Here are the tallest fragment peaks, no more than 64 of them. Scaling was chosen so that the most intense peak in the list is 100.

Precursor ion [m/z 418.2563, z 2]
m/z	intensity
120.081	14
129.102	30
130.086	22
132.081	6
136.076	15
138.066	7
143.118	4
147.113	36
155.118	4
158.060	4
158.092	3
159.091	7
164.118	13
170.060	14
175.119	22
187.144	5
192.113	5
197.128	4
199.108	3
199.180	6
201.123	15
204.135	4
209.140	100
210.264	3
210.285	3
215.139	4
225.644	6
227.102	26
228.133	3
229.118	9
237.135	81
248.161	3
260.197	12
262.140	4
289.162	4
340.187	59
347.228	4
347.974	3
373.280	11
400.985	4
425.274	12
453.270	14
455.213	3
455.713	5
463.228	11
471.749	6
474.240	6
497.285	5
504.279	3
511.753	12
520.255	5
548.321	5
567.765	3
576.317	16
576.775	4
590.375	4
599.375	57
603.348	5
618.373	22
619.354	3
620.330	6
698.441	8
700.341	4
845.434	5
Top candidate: HVPELIK [strong, 95%]
Molecular formula: C39H66N10O10 | Monoisotopic mass: 834.4963 Da | Precursor mass error: +2.0 ppm | Explained intensity: 61% | Termini: one end was not made by the enzyme | Residues whose order the peaks leave open: P3-E4
Peaks accounted for:
y1-H2O: 129.102
y1-NH3: 130.086
y1: 147.113
internal VP: 197.128
internal PE-CO: 199.108
a2: 209.140
internal PE: 227.102
b2: 237.135
y2: 260.197
internal PEL: 340.187
y3: 373.280
internal PELI: 453.270
b4: 463.228
a5: 548.321
b5: 576.317
y5: 599.375
y6: 698.441

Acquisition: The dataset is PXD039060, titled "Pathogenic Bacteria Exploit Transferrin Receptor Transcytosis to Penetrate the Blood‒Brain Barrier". The material is from Homo sapiens. Sample conditions: strain: HBMEC (human brain microvascular endothelial cells). The protein sample was treated with trypsin for digestion. Instrument used: Q Exactive HF. Fragmentation used: HCD.